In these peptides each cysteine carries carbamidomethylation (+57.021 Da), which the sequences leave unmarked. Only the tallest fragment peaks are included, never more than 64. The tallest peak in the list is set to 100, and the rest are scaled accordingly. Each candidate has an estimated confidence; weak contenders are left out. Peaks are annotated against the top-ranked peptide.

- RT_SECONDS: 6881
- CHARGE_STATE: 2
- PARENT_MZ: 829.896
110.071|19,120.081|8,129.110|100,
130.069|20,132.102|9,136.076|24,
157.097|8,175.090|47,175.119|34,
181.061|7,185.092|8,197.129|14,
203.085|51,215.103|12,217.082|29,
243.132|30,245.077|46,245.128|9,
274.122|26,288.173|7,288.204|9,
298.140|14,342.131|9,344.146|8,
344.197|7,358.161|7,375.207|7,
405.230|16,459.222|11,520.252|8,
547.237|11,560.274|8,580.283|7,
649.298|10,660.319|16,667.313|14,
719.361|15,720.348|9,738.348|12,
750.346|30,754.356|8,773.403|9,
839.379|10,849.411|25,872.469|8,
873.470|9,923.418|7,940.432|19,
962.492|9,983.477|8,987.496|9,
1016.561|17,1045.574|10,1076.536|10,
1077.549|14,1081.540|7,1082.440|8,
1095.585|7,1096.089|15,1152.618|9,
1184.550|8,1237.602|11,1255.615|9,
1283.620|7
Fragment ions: y1 = 132.102 | y6 = 719.361 | b2 = 203.085 | b3 = 274.122 | b9 = 839.379 | b10 = 940.432 | b12 = 1184.550 | b13 = 1283.620 | y2-H2O = 243.132 | y3-H2O = 358.161 | y14-NH3²⁺ = 720.348 | a2 = 175.090 | internal-VDE = 344.146 | internal-PFV = 344.197 | internal-PFVD = 459.222 | imm. H = 110.071 | imm. F = 120.081
Candidates, best first:
#1 MAASGNLGHTPFVDEL (confidence 0.90)
Calculated mass: 1657.7770 Da
Matched intensity: 30%
Bonds covered: 7 of 15
Organism: Homo sapiens
Cleavage: one end was not made by the enzyme
Order not shown by the fragments: M1-A2, S4-H9, P11-F12, D14-E15

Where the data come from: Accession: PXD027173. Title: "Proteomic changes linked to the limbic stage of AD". Sample: Homo sapiens. Postmortem brain regions affected in the limbic stage of Alzheimer's disease (Braak III-IV) were compared with control brains by global proteomics, acetylation stoichiometry and phosphoproteomics. The regions are total hippocampus, CA1, entorhinal cortex and perirhinal cortex. Only 7 runs are deposited here, all from Alzheimer's disease tissue, mostly phosphoproteome runs. Conditions of this sample: material: brain tissue, entorhinal cortex; clinical group: Alzheimer's disease (Braak stage III-IV); extract: NAS-d3 chemical acetylation, unenriched peptides (global proteome and acetylome). Digestion was done with trypsin. How were the spectra acquired? On Q Exactive HF, using HCD.